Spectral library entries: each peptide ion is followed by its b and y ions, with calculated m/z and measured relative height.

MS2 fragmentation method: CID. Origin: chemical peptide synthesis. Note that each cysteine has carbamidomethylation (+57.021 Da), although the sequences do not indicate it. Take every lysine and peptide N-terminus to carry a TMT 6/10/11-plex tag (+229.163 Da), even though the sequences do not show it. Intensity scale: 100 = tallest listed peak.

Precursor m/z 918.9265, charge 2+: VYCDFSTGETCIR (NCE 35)
[
MZ=329.239 abundance=14.00 assignment=b1
MZ=448.234 abundance=3.00 assignment=y3
MZ=492.302 abundance=12.00 assignment=b2
MZ=549.281 abundance=23.00 assignment=y4
MZ=652.333 abundance=8.00 assignment=b3
MZ=678.324 abundance=2.00 assignment=y5
MZ=735.345 abundance=8.00 assignment=y6
MZ=767.360 abundance=99.02 assignment=b4
MZ=836.393 abundance=9.00 assignment=y7
MZ=923.425 abundance=1.00 assignment=y8
MZ=1001.460 abundance=11.00 assignment=b6
MZ=1070.494 abundance=100.00 assignment=y9
MZ=1102.508 abundance=7.00 assignment=b7
MZ=1159.529 abundance=5.00 assignment=b8
MZ=1185.521 abundance=14.00 assignment=y10
MZ=1288.572 abundance=28.00 assignment=b9
MZ=1345.551 abundance=18.99 assignment=y11
MZ=1389.619 abundance=6.00 assignment=b10
MZ=1508.615 abundance=52.00 assignment=y12
MZ=1549.650 abundance=4.00 assignment=b11
MZ=1662.734 abundance=8.00 assignment=b12
]

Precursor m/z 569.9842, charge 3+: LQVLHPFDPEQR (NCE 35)
[
MZ=303.178 abundance=15.00 assignment=y2
MZ=343.254 abundance=1.00 assignment=b1
MZ=410.766 abundance=25.00 assignment=b5²⁺
MZ=444.714 abundance=35.01 assignment=y7²⁺
MZ=459.292 abundance=1.00 assignment=b6²⁺
MZ=471.313 abundance=8.00 assignment=b2
MZ=513.244 abundance=4.00 assignment=y8²⁺
MZ=529.273 abundance=64.99 assignment=y4
MZ=532.826 abundance=4.00 assignment=b7²⁺
MZ=590.340 abundance=100.00 assignment=b8²⁺
MZ=638.866 abundance=1.00 assignment=b9²⁺
MZ=644.300 abundance=8.00 assignment=y5
MZ=683.465 abundance=38.99 assignment=b4
MZ=703.388 abundance=17.00 assignment=b10²⁺
MZ=767.417 abundance=6.00 assignment=b11²⁺
MZ=791.368 abundance=6.00 assignment=y6
MZ=820.524 abundance=34.01 assignment=b5
MZ=888.421 abundance=37.01 assignment=y7
MZ=1025.480 abundance=2.00 assignment=y8
]

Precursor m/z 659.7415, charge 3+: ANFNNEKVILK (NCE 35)
[
MZ=301.207 abundance=13.00 assignment=b1
MZ=301.726 abundance=2.00 assignment=y3²⁺
MZ=376.276 abundance=50.00 assignment=y1
MZ=415.250 abundance=14.00 assignment=b2
MZ=489.360 abundance=60.01 assignment=y2
MZ=529.889 abundance=62.99 assignment=y5²⁺
MZ=562.319 abundance=9.00 assignment=b3
MZ=594.410 abundance=14.00 assignment=y6²⁺
MZ=602.444 abundance=68.99 assignment=y3
MZ=638.856 abundance=83.98 assignment=b7²⁺
MZ=651.431 abundance=10.00 assignment=y7²⁺
MZ=676.362 abundance=12.00 assignment=b4
MZ=688.390 abundance=100.00 assignment=b8²⁺
MZ=701.512 abundance=43.99 assignment=y4
MZ=708.453 abundance=15.00 assignment=y8²⁺
MZ=744.932 abundance=62.01 assignment=b9²⁺
MZ=781.987 abundance=18.01 assignment=y9²⁺
MZ=790.405 abundance=13.00 assignment=b5
MZ=801.474 abundance=60.01 assignment=b10²⁺
MZ=839.009 abundance=62.01 assignment=y10²⁺
MZ=919.447 abundance=39.99 assignment=b6
MZ=1058.770 abundance=5.00 assignment=y5
MZ=1187.813 abundance=2.00 assignment=y6
MZ=1276.705 abundance=1.00 assignment=b7
MZ=1301.856 abundance=3.00 assignment=y7
MZ=1375.773 abundance=2.00 assignment=b8
MZ=1488.858 abundance=2.00 assignment=b9
]

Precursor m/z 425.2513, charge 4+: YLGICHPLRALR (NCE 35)
[
MZ=175.119 abundance=3.00 assignment=y1
MZ=288.203 abundance=7.00 assignment=y2
MZ=314.716 abundance=2.00 assignment=y5²⁺
MZ=341.527 abundance=25.00 assignment=y8³⁺
MZ=359.240 abundance=2.00 assignment=y3
MZ=363.243 abundance=68.02 assignment=y6²⁺
MZ=379.222 abundance=9.00 assignment=y9³⁺
MZ=393.234 abundance=14.00 assignment=b1
MZ=398.229 abundance=11.00 assignment=y10³⁺
MZ=431.772 abundance=34.01 assignment=y7²⁺
MZ=447.255 abundance=3.00 assignment=b9³⁺
MZ=470.934 abundance=1.00 assignment=b10³⁺
MZ=487.260 abundance=4.00 assignment=b6²⁺
MZ=506.318 abundance=9.00 assignment=b2
MZ=508.629 abundance=1.00 assignment=b11³⁺
MZ=511.787 abundance=100.00 assignment=y8²⁺
MZ=515.341 abundance=3.00 assignment=y4
MZ=563.339 abundance=56.98 assignment=b3
MZ=568.329 abundance=16.00 assignment=y9²⁺
MZ=596.840 abundance=20.00 assignment=y10²⁺
MZ=653.382 abundance=1.00 assignment=y11²⁺
MZ=676.423 abundance=20.00 assignment=b4
MZ=725.478 abundance=1.00 assignment=y6
MZ=836.454 abundance=6.00 assignment=b5
]

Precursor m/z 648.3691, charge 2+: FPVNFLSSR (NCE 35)
[
MZ=231.637 abundance=2.00 assignment=y4²⁺
MZ=349.183 abundance=18.01 assignment=y3
MZ=377.239 abundance=31.01 assignment=b1
MZ=462.267 abundance=2.00 assignment=y4
MZ=474.291 abundance=2.00 assignment=b2
MZ=573.360 abundance=4.00 assignment=b3
MZ=609.336 abundance=4.00 assignment=y5
MZ=687.403 abundance=12.00 assignment=b4
MZ=723.378 abundance=4.00 assignment=y6
MZ=822.447 abundance=3.00 assignment=y7
MZ=834.471 abundance=12.00 assignment=b5
MZ=919.500 abundance=100.00 assignment=y8
MZ=947.555 abundance=11.00 assignment=b6
MZ=1034.587 abundance=5.00 assignment=b7
MZ=1121.619 abundance=4.00 assignment=b8
]

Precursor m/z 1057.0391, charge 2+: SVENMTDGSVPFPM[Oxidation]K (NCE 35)
[
MZ=376.276 abundance=14.28 assignment=y1
MZ=545.313 abundance=9.52 assignment=b3
MZ=620.364 abundance=38.09 assignment=y3
MZ=659.356 abundance=9.52 assignment=b4
MZ=790.397 abundance=14.28 assignment=b5
MZ=864.485 abundance=100.00 assignment=y5
MZ=891.444 abundance=9.52 assignment=b6
MZ=963.553 abundance=9.52 assignment=y6
MZ=1006.471 abundance=100.00 assignment=b7
MZ=1107.607 abundance=57.13 assignment=y8
MZ=1150.525 abundance=28.56 assignment=b9
MZ=1222.634 abundance=9.52 assignment=y9
MZ=1249.593 abundance=90.48 assignment=b10
MZ=1323.682 abundance=9.52 assignment=y10
MZ=1493.714 abundance=33.33 assignment=b12
MZ=1568.765 abundance=4.76 assignment=y12
]

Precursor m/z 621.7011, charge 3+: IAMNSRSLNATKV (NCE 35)
[
MZ=324.218 abundance=1.79 assignment=y4²⁺
MZ=343.254 abundance=17.86 assignment=b1
MZ=414.291 abundance=16.08 assignment=b2
MZ=437.782 abundance=3.57 assignment=y6²⁺
MZ=451.758 abundance=16.08 assignment=b6²⁺
MZ=475.344 abundance=23.22 assignment=y2
MZ=481.298 abundance=5.36 assignment=y7²⁺
MZ=495.274 abundance=3.57 assignment=b7²⁺
MZ=545.332 abundance=14.28 assignment=b3
MZ=551.816 abundance=5.36 assignment=b8²⁺
MZ=559.348 abundance=7.14 assignment=y8²⁺
MZ=576.392 abundance=32.15 assignment=y3
MZ=602.864 abundance=14.28 assignment=y9²⁺
MZ=608.837 abundance=10.71 assignment=b9²⁺
MZ=644.356 abundance=10.71 assignment=b10²⁺
MZ=647.429 abundance=25.00 assignment=y4
MZ=659.375 abundance=17.86 assignment=b4
MZ=694.880 abundance=7.14 assignment=b11²⁺
MZ=725.406 abundance=23.22 assignment=y11²⁺
MZ=746.407 abundance=10.71 assignment=b5
MZ=760.924 abundance=62.50 assignment=y12²⁺
MZ=761.472 abundance=100.00 assignment=y5
MZ=874.556 abundance=12.50 assignment=y6
MZ=961.588 abundance=17.86 assignment=y7
]

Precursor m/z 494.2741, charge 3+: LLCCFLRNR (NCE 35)
[
MZ=175.119 abundance=20.00 assignment=y1
MZ=279.677 abundance=6.67 assignment=y4²⁺
MZ=289.162 abundance=16.66 assignment=y2
MZ=343.254 abundance=43.33 assignment=b1
MZ=353.211 abundance=13.33 assignment=y5²⁺
MZ=433.227 abundance=10.00 assignment=y6²⁺
MZ=445.263 abundance=3.33 assignment=y3
MZ=456.338 abundance=100.00 assignment=b2
MZ=513.242 abundance=10.00 assignment=y7²⁺
MZ=558.347 abundance=6.67 assignment=y4
MZ=569.784 abundance=46.66 assignment=y8²⁺
MZ=596.830 abundance=36.67 assignment=b7²⁺
MZ=616.369 abundance=46.66 assignment=b3
MZ=653.852 abundance=76.66 assignment=b8²⁺
MZ=776.400 abundance=33.33 assignment=b4
MZ=923.468 abundance=20.00 assignment=b5
MZ=1036.552 abundance=3.33 assignment=b6
]

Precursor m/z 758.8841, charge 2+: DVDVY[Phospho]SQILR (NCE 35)
[
MZ=288.203 abundance=11.00 assignment=y2
MZ=345.197 abundance=37.99 assignment=b1
MZ=401.287 abundance=9.00 assignment=y3
MZ=430.207 abundance=8.00 assignment=y6²⁺
MZ=444.266 abundance=22.00 assignment=b2
MZ=479.742 abundance=2.00 assignment=y7²⁺
MZ=529.346 abundance=6.00 assignment=y4
MZ=559.292 abundance=100.00 assignment=b3
MZ=586.789 abundance=13.00 assignment=y9²⁺
MZ=616.378 abundance=14.00 assignment=y5
MZ=658.361 abundance=40.99 assignment=b4
MZ=859.407 abundance=20.00 assignment=y6
MZ=901.391 abundance=20.00 assignment=b5
MZ=958.476 abundance=91.02 assignment=y7
MZ=988.423 abundance=5.00 assignment=b6
MZ=1073.503 abundance=33.01 assignment=y8
MZ=1116.481 abundance=16.00 assignment=b7
MZ=1172.571 abundance=32.01 assignment=y9
MZ=1229.565 abundance=22.00 assignment=b8
MZ=1342.649 abundance=32.01 assignment=b9
]

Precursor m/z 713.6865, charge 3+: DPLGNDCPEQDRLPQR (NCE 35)
[
MZ=335.211 abundance=25.00 assignment=y5²⁺
MZ=345.197 abundance=30.00 assignment=b1
MZ=392.725 abundance=1.00 assignment=y6²⁺
MZ=400.230 abundance=9.00 assignment=y3
MZ=442.250 abundance=2.00 assignment=b2
MZ=456.754 abundance=8.00 assignment=y7²⁺
MZ=513.314 abundance=8.00 assignment=y4
MZ=521.275 abundance=4.00 assignment=y8²⁺
MZ=555.334 abundance=7.00 assignment=b3
MZ=569.802 abundance=7.00 assignment=y9²⁺
MZ=612.355 abundance=7.00 assignment=b4
MZ=649.817 abundance=87.01 assignment=y10²⁺
MZ=669.415 abundance=9.00 assignment=y5
MZ=707.331 abundance=3.00 assignment=y11²⁺
MZ=726.398 abundance=4.00 assignment=b5
MZ=764.352 abundance=2.00 assignment=y12²⁺
MZ=792.863 abundance=5.00 assignment=y13²⁺
MZ=813.873 abundance=6.00 assignment=b12²⁺
MZ=841.425 abundance=74.02 assignment=b6
MZ=849.405 abundance=2.00 assignment=y14²⁺
MZ=870.415 abundance=9.00 assignment=b13²⁺
MZ=897.931 abundance=100.00 assignment=y15²⁺
MZ=918.941 abundance=1.00 assignment=b14²⁺
MZ=982.970 abundance=11.00 assignment=b15²⁺
MZ=1001.456 abundance=8.00 assignment=b7
MZ=1227.551 abundance=3.00 assignment=b9
MZ=1470.637 abundance=7.00 assignment=b11
]

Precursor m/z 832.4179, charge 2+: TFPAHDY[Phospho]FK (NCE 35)
[
MZ=331.218 abundance=2.00 assignment=b1
MZ=376.276 abundance=4.00 assignment=y1
MZ=478.286 abundance=8.00 assignment=b2
MZ=593.778 abundance=2.00 assignment=y7²⁺
MZ=646.376 abundance=3.00 assignment=b4
MZ=667.313 abundance=9.00 assignment=y8²⁺
MZ=766.374 abundance=8.00 assignment=y3
MZ=783.435 abundance=100.00 assignment=b5
MZ=881.401 abundance=3.00 assignment=y4
MZ=898.462 abundance=7.00 assignment=b6
MZ=1018.460 abundance=4.00 assignment=y5
MZ=1089.497 abundance=2.00 assignment=y6
MZ=1186.550 abundance=13.00 assignment=y7
MZ=1288.560 abundance=2.00 assignment=b8
MZ=1333.618 abundance=2.00 assignment=y8
]